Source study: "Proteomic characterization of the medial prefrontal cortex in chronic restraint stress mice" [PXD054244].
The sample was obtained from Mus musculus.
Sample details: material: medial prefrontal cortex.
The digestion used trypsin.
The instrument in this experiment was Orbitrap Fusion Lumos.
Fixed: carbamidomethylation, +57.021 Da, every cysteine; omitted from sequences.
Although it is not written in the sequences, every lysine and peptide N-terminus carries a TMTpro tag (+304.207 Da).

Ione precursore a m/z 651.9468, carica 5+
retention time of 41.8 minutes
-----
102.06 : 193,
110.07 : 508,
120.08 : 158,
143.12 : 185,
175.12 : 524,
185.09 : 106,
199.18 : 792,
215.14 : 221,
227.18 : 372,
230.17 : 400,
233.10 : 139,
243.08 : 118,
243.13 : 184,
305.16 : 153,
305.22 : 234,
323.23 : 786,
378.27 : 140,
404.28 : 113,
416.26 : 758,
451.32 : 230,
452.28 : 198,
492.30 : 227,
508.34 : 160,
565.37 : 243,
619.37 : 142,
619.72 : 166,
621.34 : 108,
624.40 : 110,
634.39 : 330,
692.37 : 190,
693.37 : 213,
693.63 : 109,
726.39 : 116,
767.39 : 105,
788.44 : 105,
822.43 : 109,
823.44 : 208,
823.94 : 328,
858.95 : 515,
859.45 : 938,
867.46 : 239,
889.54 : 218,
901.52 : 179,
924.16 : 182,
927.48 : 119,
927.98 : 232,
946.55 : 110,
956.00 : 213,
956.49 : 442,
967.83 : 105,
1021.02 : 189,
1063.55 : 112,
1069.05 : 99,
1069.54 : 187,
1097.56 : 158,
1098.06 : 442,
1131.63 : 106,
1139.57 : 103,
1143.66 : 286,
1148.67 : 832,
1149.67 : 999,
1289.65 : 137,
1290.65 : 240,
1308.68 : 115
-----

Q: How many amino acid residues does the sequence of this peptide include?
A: The peptide has 27 residues.

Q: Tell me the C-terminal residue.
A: Arginine [R].

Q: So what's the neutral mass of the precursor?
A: From (m/z − 1.00728) × 5 we get 3254.698 Da.

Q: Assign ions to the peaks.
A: {"102.06": "imm E", "110.07": "imm H", "120.08": "imm F", "175.12": "y1", "305.16": "y2-NH3", "305.22": "tag ion", "492.30": "y4", "621.34": "y5", "692.37": "y6", "822.43": "y23(3+)", "823.44": "y14(2+)", "823.94": "y14(2+)+i", "858.95": "y15(2+)", "859.45": "y15(2+)+i", "927.48": "y16(2+)", "927.98": "y16(2+)+i", "956.00": "y17(2+)", "956.49": "y17(2+)+i", "1063.55": "y9", "1069.05": "y19(2+)", "1097.56": "y20(2+)", "1139.57": "y21-NH3(2+)", "1289.65": "y11"}

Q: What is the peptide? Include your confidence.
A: ILEMGITGPEGHALSRPEELEAEAVFR
Chance of being right: 0.99